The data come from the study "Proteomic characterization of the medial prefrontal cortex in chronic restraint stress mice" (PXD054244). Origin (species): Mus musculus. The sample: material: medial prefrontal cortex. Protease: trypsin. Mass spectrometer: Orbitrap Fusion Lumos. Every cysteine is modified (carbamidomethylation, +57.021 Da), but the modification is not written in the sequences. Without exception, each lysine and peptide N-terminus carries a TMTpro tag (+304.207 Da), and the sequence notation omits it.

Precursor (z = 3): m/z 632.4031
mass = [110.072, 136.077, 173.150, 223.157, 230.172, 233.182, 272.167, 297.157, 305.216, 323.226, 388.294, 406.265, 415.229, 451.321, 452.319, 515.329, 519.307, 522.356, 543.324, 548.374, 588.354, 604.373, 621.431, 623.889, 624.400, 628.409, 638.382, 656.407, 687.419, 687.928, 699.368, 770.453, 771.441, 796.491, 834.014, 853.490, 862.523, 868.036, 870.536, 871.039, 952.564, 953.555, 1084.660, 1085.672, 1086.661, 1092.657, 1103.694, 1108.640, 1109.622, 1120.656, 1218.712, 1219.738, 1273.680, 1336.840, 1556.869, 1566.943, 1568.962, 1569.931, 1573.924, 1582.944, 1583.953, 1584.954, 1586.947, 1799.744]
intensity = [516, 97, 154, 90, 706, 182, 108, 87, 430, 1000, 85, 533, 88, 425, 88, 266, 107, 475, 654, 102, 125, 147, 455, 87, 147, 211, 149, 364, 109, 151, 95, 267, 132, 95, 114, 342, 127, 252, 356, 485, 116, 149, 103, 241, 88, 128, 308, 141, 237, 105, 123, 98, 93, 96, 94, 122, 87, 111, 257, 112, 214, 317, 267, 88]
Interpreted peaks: 110.072 immonium H, 272.167 b(2)^2+, 305.216 intact tag, 406.265 b(1), 451.321 y(1), 515.329 a(2), 522.356 y(2), 543.324 b(2), 628.409 a(3), 656.407 b(3), 687.419 b(7)^2+, 687.928 b(7)^2+ iso1
Best candidate: THIKDVAAK - high, 98%
PTMs: only the fixed ones
Formula: C67[13C]21H150N16[15N]6O22
Mass error: +2.8 ppm
Share of listed intensity explained: 30%
Bond coverage: 5 of 8
From protein: Phosphatidylinositol 4-phosphate 3-kinase C2 domain-containing subunit alpha (Pik3c2a, Q61194)
Protein's organism: Mus musculus
Order not fixed by the main ion series: K4-A7